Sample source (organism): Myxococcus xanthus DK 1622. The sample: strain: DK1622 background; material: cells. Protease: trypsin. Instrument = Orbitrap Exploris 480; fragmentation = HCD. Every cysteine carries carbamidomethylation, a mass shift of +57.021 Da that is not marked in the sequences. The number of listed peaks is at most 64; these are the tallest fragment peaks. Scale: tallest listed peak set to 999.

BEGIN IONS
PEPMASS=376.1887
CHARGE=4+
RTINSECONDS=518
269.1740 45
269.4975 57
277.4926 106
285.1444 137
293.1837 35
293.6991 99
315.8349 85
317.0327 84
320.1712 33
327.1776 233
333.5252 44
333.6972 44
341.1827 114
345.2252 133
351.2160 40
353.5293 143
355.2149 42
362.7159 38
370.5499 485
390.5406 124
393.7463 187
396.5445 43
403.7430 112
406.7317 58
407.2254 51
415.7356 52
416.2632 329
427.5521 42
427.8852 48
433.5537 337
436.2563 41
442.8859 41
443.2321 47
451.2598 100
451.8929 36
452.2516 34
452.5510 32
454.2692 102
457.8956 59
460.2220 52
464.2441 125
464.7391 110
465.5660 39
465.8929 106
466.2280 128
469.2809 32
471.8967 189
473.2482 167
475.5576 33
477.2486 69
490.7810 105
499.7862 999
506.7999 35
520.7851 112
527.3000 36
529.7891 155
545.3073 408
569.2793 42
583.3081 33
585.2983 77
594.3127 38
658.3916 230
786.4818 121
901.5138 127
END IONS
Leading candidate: ANEEIDEDRVRR, 0.99
PTMs: none | Molecular formula: C59H100N22O24 | Calculated mass: 1500.7281 Da | Precursor mass error: -1.6 ppm | Explained intensity: 19%
Peaks accounted for: y(6)^3 = 277.4926 | y(4)^2 = 293.6991 | y(7)^3 = 315.8349 | y(5)^2 = 351.2160 | y(8)^3 = 353.5293 | y(9)^3 = 396.5445 | y(6)-H2O^2 = 406.7317 | y(6)-NH3^2 = 407.2254 | y(6)^2 = 415.7356 | y(7)-H2O^2 = 464.2441 | y(7)-NH3^2 = 464.7391 | y(7)^2 = 473.2482 | y(8)-H2O^2 = 520.7851 | y(8)^2 = 529.7891 | y(9)^2 = 594.3127
Another precursor seems to contribute: KPDKLEAVAR (3+, m/z 376.22): b(3) = 341.1827 | y(3) = 345.2252 | y(4) = 416.2632 | b(4) = 469.2809 | y(5) = 545.3073 | y(6) = 658.3916 | y(7) = 786.4818 | y(8) = 901.5138